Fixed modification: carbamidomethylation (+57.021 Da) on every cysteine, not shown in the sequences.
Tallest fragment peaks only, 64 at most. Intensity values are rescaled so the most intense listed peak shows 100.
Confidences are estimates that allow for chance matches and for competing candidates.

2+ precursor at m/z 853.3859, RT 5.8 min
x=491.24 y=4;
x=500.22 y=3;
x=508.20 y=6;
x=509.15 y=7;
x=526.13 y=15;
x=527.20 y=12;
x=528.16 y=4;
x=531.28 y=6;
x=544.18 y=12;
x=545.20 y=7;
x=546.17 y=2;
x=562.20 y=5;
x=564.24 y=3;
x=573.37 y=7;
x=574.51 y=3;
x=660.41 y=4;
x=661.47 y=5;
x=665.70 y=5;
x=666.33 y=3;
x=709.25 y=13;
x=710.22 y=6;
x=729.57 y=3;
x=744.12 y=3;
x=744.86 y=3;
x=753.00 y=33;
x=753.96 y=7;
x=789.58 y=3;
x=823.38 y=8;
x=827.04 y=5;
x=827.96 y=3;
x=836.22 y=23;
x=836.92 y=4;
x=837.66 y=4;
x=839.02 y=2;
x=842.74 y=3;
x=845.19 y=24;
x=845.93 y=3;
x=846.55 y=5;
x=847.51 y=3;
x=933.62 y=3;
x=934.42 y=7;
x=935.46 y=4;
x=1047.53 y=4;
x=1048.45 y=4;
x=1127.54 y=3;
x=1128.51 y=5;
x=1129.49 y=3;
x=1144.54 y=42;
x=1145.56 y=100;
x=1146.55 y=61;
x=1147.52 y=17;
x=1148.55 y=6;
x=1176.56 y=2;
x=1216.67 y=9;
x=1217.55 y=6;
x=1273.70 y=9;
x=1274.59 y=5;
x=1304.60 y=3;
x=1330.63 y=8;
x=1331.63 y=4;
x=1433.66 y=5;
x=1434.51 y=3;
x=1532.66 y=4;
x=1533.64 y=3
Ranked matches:
  TTSSGGAPNSGEEQEVR | 99%
Modifications: none | Molecular formula: C66H108N22O31 | Calculated mass: 1704.7551 Da | Cleavages seen: 7 of 16 | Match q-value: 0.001 | Source protein: Tetratricopeptide_repeat_-_putative (LINF_210010900, A0A6L0XCD5) | Protein positions: 593-609 | Neutral mass: 1704.757 Da | Order taken from the database: T1-S3, S4-G6, N9-S10, G11-E12, Q14-R17
Annotated peaks:
b6 491.24
y4 531.28
b7-18 544.18
b7 562.20
y5 660.41
y14(2+) 709.25
precursor-17(2+) 845.19
y7 846.55
y7 M+1 847.51
y9 1047.53
y10-17 1127.54
y10 1144.54

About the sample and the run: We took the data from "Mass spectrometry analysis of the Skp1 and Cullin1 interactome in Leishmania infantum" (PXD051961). This one is from Leishmania infantum. Experimental condition: material: promastigote cells; genotype: parental Cas9 T7 (untagged control); treatment: anti-myc pull-down, no bait (control); extract: anti-myc immunoprecipitate, on-bead tryptic digest. Digest: trypsin. Setup: LTQ Orbitrap Velos, CID. MS2 resolution: low (0.5 m/z tolerance).